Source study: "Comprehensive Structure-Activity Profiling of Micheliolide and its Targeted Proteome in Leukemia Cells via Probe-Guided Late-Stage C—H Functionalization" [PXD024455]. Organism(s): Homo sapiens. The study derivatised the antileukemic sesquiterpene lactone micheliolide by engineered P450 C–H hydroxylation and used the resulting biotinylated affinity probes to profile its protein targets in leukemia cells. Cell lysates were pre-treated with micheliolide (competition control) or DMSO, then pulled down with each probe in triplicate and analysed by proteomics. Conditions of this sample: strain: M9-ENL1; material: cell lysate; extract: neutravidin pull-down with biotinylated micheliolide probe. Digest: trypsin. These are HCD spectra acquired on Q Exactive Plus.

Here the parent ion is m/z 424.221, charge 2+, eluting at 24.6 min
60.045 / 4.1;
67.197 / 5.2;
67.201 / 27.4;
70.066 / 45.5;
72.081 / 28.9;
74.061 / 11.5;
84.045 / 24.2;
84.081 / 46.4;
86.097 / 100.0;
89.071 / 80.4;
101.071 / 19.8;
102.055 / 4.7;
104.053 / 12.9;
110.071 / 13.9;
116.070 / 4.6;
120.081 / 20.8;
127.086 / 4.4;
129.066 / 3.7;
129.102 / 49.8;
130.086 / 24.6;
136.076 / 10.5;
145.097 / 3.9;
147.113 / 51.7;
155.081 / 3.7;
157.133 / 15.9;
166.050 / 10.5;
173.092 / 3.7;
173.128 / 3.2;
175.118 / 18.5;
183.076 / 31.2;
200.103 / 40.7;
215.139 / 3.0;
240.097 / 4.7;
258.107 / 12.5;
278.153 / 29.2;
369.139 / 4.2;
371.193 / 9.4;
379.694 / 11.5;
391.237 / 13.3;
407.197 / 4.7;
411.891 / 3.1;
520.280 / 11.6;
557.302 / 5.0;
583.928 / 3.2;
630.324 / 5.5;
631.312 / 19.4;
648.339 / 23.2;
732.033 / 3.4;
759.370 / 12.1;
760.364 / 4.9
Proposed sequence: AQQELMK
ID confidence: 0.99
Modifications: none
Chemical formula: C35H62N10O12S
Calculated monoisotopic mass: 846.4269 Da
Explained intensity: 61%
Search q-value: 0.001
Protein match: Rho GTPase-activating protein 25 (ARHGAP25, P42331)
Protein positions: 269-275
Taxon: Homo sapiens
Measured neutral mass: 846.427 Da
Fragment matches:
84.05 imm. E-H2O
84.08 imm. K-NH3
86.10 imm. L/I
101.07 imm. Q
102.06 imm. E
104.05 imm. M
129.10 y1-H2O
130.09 y1-NH3
147.11 y1
183.08 b2-NH3
200.10 b2
240.10 int(QE-H2O)
258.11 int(QE)
278.15 y2
371.19 int(QEL)
379.69 y6-H2O²⁺
391.24 y3
520.28 y4
630.32 y5-H2O
631.31 y5-NH3
648.34 y5
759.37 y6-NH3